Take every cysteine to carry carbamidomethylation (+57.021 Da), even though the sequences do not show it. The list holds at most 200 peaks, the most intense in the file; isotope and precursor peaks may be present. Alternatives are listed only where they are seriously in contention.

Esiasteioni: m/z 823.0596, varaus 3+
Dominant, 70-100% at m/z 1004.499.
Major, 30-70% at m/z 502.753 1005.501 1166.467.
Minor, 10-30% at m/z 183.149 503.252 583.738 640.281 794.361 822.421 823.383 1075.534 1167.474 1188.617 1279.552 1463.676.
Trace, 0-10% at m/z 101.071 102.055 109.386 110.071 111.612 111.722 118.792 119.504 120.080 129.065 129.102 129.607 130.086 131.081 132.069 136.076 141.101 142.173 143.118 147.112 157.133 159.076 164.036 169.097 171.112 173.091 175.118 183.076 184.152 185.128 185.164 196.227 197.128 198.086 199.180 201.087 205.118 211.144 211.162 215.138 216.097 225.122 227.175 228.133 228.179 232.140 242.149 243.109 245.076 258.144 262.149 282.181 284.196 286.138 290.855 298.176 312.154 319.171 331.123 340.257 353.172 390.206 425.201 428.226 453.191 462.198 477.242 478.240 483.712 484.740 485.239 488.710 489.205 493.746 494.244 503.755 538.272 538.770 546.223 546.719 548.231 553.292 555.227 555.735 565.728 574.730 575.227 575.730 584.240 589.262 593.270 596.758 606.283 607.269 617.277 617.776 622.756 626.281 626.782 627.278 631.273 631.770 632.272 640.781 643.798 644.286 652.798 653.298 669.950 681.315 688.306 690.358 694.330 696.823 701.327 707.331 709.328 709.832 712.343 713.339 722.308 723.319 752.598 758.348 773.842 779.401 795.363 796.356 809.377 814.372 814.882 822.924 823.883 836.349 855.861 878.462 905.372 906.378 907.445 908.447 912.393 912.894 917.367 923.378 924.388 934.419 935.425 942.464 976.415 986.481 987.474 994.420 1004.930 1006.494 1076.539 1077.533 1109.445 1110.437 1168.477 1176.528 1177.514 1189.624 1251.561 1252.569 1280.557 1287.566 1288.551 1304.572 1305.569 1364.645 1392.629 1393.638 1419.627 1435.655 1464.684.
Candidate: SAYRDENSADGILAPLSTESQSR, probability 99%
Formula: C101H163N31O41
Precursor error: -2.1 ppm
Intensity explained: 71%
Bond coverage: 19 of 22
Source protein: Uncharacterized protein (Mp_1g03140, A0AAF6AKZ6)
Residues: 278-300
Species: Marchantia polymorpha
Stretches of unproven order: S1-A2, Y3-D5
Fragment assignments: 175.118 = y1 | 262.149 = y2 | 390.206 = y3 | 477.242 = y4 | 606.283 = y5 | 707.331 = y6 | 794.361 = y7 | 907.445 = y8 | 1004.499 = y9 | 502.753 = y9(2+) | 1075.534 = y10 | 538.272 = y10(2+) | 1188.617 = y11 | 159.076 = b2 | 593.270 = b5 | 722.308 = b6 | 836.349 = b7 | 923.378 = b8 | 462.198 = b8(2+) | 994.420 = b9 | 1109.445 = b10 | 555.227 = b10(2+) | 1166.467 = b11 | 583.738 = b11(2+) | 1279.552 = b12 | 640.281 = b12(2+) | 1392.629 = b13 | 696.823 = b13(2+) | 1463.676 = b14 | 589.262 = y5-NH3 | 986.481 = y9-H2O | 493.746 = y9-H2O(2+) | 905.372 = b8-H2O | 453.191 = b8-H2O(2+) | 976.415 = b9-H2O | 488.710 = b9-H2O(2+) | 489.205 = b9-NH3(2+) | 546.223 = b10-H2O(2+) | 546.719 = b10-NH3(2+) | 574.730 = b11-H2O(2+) | 575.227 = b11-NH3(2+) | 631.273 = b12-H2O(2+) | 631.770 = b12-NH3(2+) | 688.306 = b13-NH3(2+) | 131.081 = a2 | 1251.561 = a12 | 1364.645 = a13 | 141.101 = internal AP-CO | 143.118 = internal GI-CO | 157.133 = internal LA-CO | 169.097 = internal AP | 171.112 = internal GI | 183.149 = internal PL-CO | 185.128 = internal LA | 198.086 = internal SQ-H2O | 199.180 = internal IL-CO | 211.144 = internal PL | 216.097 = internal SQ | 227.175 = internal IL | 245.076 = internal DE | 282.181 = internal LAP | 284.196 = internal GIL | 286.138 = internal DGI | 298.176 = internal PLS | 331.123 = internal ENS | 101.071 = immonium Q | 102.055 = immonium E | 136.076 = immonium Y | 184.152 = internal PL-CO isotope | 228.179 = internal IL isotope | 494.244 = y9-H2O(2+) isotope | 503.252 = y9(2+) isotope | 503.755 = y9(2+) 2nd isotope | 538.770 = y10(2+) isotope | 575.730 = b11-NH3(2+) isotope | 584.240 = b11(2+) isotope | 632.272 = b12-NH3(2+) isotope | 640.781 = b12(2+) isotope | 795.363 = y7 isotope | 906.378 = b8-H2O isotope | 908.447 = y8 isotope | 924.388 = b8 isotope | 1005.501 = y9 isotope | 1076.539 = y10 isotope | 1077.533 = y10 2nd isotope | 1167.474 = b11 isotope | 1168.477 = b11 2nd isotope | 1189.624 = y11 isotope | 1252.569 = a12 isotope | 1280.557 = b12 isotope | 1393.638 = b13 isotope | 1464.684 = b14 isotope

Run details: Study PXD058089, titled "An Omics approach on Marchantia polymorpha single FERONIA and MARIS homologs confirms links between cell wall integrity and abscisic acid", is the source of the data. Sampled organism(s): Marchantia polymorpha. Sample details: run type: fraction series; material: thallus with rhizoids; pooled conditions: Tak-1, Tak-2, Mpfer-1, Mpmri-1; extract: strong cation exchange fractionation; fraction: SCX fraction 6. Peptides were produced with trypsin as the protease. Instrument: Q Exactive Plus, HCD.